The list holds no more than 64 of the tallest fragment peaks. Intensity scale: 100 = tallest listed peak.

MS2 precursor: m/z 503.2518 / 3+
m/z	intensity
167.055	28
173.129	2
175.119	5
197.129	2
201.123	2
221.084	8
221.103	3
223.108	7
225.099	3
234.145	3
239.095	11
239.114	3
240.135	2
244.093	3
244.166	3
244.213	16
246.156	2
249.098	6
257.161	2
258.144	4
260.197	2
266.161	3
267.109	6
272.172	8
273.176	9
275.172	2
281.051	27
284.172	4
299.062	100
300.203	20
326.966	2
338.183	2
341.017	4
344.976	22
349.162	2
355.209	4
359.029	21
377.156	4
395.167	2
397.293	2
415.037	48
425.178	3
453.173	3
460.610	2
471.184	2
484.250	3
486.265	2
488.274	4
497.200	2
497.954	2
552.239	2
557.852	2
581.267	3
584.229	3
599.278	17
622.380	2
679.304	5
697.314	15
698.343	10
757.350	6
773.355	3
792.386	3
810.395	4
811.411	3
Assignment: ISHTEELVDEAHK
Est. probability: 0.90
Formula: C64H102N18O24
Theoretical neutral mass: 1506.7314 Da
Error: +1.4 ppm
Cleavages seen: 8 of 12
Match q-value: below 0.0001
Protein match: Transmembrane protein tmp21, putative (EHI_058320, A0A8U0WP96)
Residues: 134-146
Organism: Entamoeba histolytica
Observed mass: 1506.734 Da
Order taken from the database: I1-S2, T4-E6, H12-K13
Identified fragments: 284.172 (y2); 355.209 (y3); 484.250 (y4); 599.278 (y5); 698.343 (y6); 201.123 (b2); 338.183 (b3); 697.314 (b6); 349.162 (b6^2); 810.395 (b7); 266.161 (y2-H2O); 581.267 (y5-H2O); 679.304 (b6-H2O); 792.386 (b7-H2O); 173.129 (a2)

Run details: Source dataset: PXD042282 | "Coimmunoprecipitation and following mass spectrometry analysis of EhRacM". Material from Entamoeba histolytica HM-1:IMSS was analysed. Sample conditions: strain: HM-1:IMSS; material: trophozoites; genotype: HA-EhRacM overexpression; treatment: DSP crosslinking; medium: BIS medium; extract: anti-HA co-immunoprecipitation eluate. Proteins were digested with trypsin. Instrument | Orbitrap Fusion Lumos.